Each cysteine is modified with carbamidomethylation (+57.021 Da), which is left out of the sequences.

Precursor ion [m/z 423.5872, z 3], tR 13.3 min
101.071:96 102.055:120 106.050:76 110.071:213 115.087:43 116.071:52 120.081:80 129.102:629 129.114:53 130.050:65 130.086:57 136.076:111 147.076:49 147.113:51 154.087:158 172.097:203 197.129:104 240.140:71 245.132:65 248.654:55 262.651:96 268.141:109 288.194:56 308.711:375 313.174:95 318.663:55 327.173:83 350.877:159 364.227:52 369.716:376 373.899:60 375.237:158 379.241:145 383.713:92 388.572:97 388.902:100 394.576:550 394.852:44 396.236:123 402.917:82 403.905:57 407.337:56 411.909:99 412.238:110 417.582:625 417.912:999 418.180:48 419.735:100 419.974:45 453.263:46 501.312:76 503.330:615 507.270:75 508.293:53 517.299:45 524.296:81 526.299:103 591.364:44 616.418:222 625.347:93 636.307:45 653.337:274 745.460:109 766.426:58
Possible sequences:
1. [Gln->pyro-Glu]-QRKQEIKRLS	0.99
Error: +2.9 ppm
Intensity explained: 51%
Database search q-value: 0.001
Source protein: Epidermal growth factor receptor kinase substrate 8 (EPS8, Q12929)
Location: 467-476
Species: Homo sapiens
Fragment matches: imm. Q (101.071); imm. E (102.055); y1 (106.050); imm. R (129.114); b4(2+) (262.651); b2 (268.141); y5(2+) (308.711); b5-17(2+) (318.663); b5(2+) (327.173); y6-18(2+) (364.227); y3 (375.237); b6(2+) (383.713); b3 (396.236); prec-18(3+) (417.582); prec-17(3+) (417.912); y8(2+) (501.312); y4 (503.330); b4-17 (507.270); b8-17(2+) (517.299); b4 (524.296); y5 (616.418); a5 (625.347); b5-17 (636.307); b5 (653.337); y6 (745.460); b6 (766.426)

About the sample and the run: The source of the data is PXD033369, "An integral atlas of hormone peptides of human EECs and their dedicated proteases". Sample from Homo sapiens. The sample: genotype: wild type. No protease was added before measurement. Tandem mass spectra were obtained on Orbitrap Exploris 480.